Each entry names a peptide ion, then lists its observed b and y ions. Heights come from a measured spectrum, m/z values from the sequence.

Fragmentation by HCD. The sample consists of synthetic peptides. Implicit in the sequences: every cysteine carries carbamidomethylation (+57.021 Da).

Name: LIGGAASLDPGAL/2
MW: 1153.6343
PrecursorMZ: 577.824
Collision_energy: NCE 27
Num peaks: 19
132.10 44 y_1
203.14 18 y_2
227.18 19 b_2
260.16 4 y_3
284.20 2 b_3
341.22 1 b_4
357.21 100 y_4
412.26 6 b_5
472.24 15 y_5
483.29 11 b_6
570.32 10 b_7
672.36 3 y_7
683.41 10 b_8
743.39 1 y_8
798.44 56 b_9
928.47 3 y_11
952.51 35 b_11
1023.55 24 b_12
1041.56 1 y_12

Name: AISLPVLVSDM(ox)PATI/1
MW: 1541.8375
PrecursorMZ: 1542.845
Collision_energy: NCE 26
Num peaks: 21
272.16 3 b_3
385.24 6 b_4
401.24 37 y_4
482.30 4 b_5
548.27 27 y_5
581.37 25 b_6
663.30 3 y_6
694.45 20 b_7
750.33 30 y_7
793.52 47 b_8
849.40 36 y_8
880.55 9 b_9
962.49 42 y_9
995.58 42 b_10
1142.61 84 b_11
1158.61 100 y_11
1239.67 4 b_12
1271.69 12 y_12
1310.70 14 b_13
1358.72 9 y_13
1411.75 18 b_14

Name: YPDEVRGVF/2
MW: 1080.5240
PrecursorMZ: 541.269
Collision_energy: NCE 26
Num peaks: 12
166.09 7 y_1
261.12 7 b_2
376.15 3 b_3
458.73 13 b_8(2+)
459.74 100 y_8(2+)
478.28 3 y_4
505.19 2 b_4
577.35 6 y_5
706.39 6 y_6
821.42 26 y_7
916.45 4 b_8
918.47 19 y_8